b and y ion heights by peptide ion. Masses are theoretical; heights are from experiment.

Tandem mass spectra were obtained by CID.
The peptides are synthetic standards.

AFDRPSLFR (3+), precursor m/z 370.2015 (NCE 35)
'161.60' '1' = y2^2+
'175.12' '1' = y1
'219.11' '9' = b2
'245.62' '1' = b4^2+
'294.15' '1' = b5^2+
'310.18' '1' = y5^2+
'322.19' '1' = y2
'334.14' '1' = b3
'337.67' '1' = b6^2+
'388.23' '4' = y6^2+
'394.21' '1' = b7^2+
'435.27' '1' = y3
'445.75' '100' = y7^2+
'467.74' '1' = b8^2+
'490.24' '1' = b4
'522.30' '1' = y4
'619.36' '1' = y5
'674.33' '1' = b6
'787.41' '1' = b7
'890.48' '1' = y7

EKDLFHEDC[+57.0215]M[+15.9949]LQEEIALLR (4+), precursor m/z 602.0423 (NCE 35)
'175.12' '3' = y1
'187.09' '1' = b3^2+
'201.15' '2' = y3^2+
'236.67' '6' = y4^2+
'258.14' '3' = b2
'288.20' '22' = y2
'293.21' '2' = y5^2+
'317.17' '1' = b5^2+
'373.17' '6' = b3
'401.29' '45' = y3
'422.25' '5' = y7^2+
'441.18' '5' = b10^3+
'450.22' '2' = b7^2+
'472.32' '96' = y4
'486.26' '9' = b4
'486.28' '9' = y8^2+
'521.56' '55' = b12^3+
'542.82' '9' = y9^2+
'564.57' '41' = b13^3+
'585.41' '59' = y5
'587.75' '34' = b9^2+
'591.62' '5' = y14^3+
'607.59' '7' = b14^3+
'616.34' '2' = y10^2+
'633.32' '4' = b5
'640.64' '3' = y15^3+
'645.28' '56' = b15^3+
'661.26' '23' = b10^2+
'668.96' '45' = b16^3+
'678.33' '9' = y16^3+
'706.66' '13' = b17^3+
'714.45' '21' = y6
'716.67' '4' = y17^3+
'717.81' '26' = b11^2+
'744.35' '19' = b18^3+
'759.37' '6' = y18^3+
'781.83' '62' = b12^2+
'818.39' '4' = y13^2+
'843.49' '28' = y7
'846.36' '31' = b13^2+
'886.92' '2' = y14^2+
'899.43' '3' = b7
'910.88' '100' = b14^2+
'960.45' '4' = y15^2+
'967.42' '17' = b15^2+
'971.55' '3' = y8
'1002.94' '8' = b16^2+
'1014.45' '2' = b8
'1017.00' '1' = y16^2+
'1059.48' '3' = b17^2+
'1074.51' '2' = y17^2+
'1084.64' '1' = y9
'1116.02' '1' = b18^2+
'1174.48' '1' = b9
'1231.67' '1' = y10

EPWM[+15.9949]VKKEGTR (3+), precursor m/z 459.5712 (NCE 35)
'167.10' '1' = y3^2+
'175.12' '13' = y1
'227.10' '5' = b2
'231.62' '15' = y4^2+
'276.17' '8' = y2
'295.67' '100' = y5^2+
'333.19' '39' = y3
'359.71' '78' = y6^2+
'409.25' '68' = y7^2+
'413.18' '4' = b3
'462.23' '45' = y4
'482.77' '52' = y8^2+
'522.76' '6' = b8^2+
'551.27' '5' = b9^2+
'560.22' '10' = b4
'575.81' '73' = y9^2+
'590.33' '15' = y5
'601.80' '16' = b10^2+
'624.33' '9' = y10^2+
'659.29' '2' = b5
'718.42' '2' = y6
'787.38' '3' = b6
'915.48' '1' = b7
'1044.52' '1' = b8

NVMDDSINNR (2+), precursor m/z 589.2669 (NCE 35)
'175.12' '2' = y1
'214.12' '19' = b2
'289.16' '4' = y2
'302.16' '1' = y5^2+
'345.16' '11' = b3
'403.20' '18' = y3
'417.19' '3' = y7^2+
'460.19' '9' = b4
'482.71' '11' = y8^2+
'516.29' '7' = y4
'532.25' '9' = y9^2+
'575.21' '7' = b5
'603.32' '14' = y5
'662.24' '4' = b6
'718.35' '13' = y6
'775.33' '6' = b7
'833.37' '37' = y7
'889.37' '2' = b8
'964.42' '100' = y8
'1003.41' '2' = b9
'1063.48' '1' = y9

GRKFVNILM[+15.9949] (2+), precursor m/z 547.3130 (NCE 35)
'166.05' '16' = y1
'214.13' '4' = b2
'245.15' '1' = b4^2+
'279.14' '36' = y2
'342.22' '5' = b3
'351.71' '2' = b6^2+
'392.22' '6' = y3
'408.25' '24' = b7^2+
'464.79' '100' = b8^2+
'489.29' '7' = b4
'506.26' '15' = y4
'518.80' '1' = y8^2+
'588.36' '24' = b5
'605.33' '3' = y5
'702.40' '19' = b6
'752.40' '1' = y6
'815.49' '52' = b7
'880.50' '2' = y7
'928.57' '59' = b8

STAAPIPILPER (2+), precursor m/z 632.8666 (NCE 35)
'189.09' '1' = b2
'260.12' '9' = b3
'304.16' '1' = y2
'331.16' '30' = b4
'362.72' '7' = y6^2+
'401.21' '19' = y3
'419.26' '1' = y7^2+
'428.21' '2' = b5
'514.30' '10' = y4
'541.30' '30' = b6
'589.35' '1' = y11^2+
'627.38' '1' = y5
'638.35' '1' = b7
'724.44' '68' = y6
'751.43' '8' = b8
'837.52' '3' = y7
'864.52' '15' = b9
'934.57' '100' = y8
'961.57' '1' = b10
'1005.61' '6' = y9
'1076.65' '3' = y10
'1090.61' '1' = b11
'1177.69' '1' = y11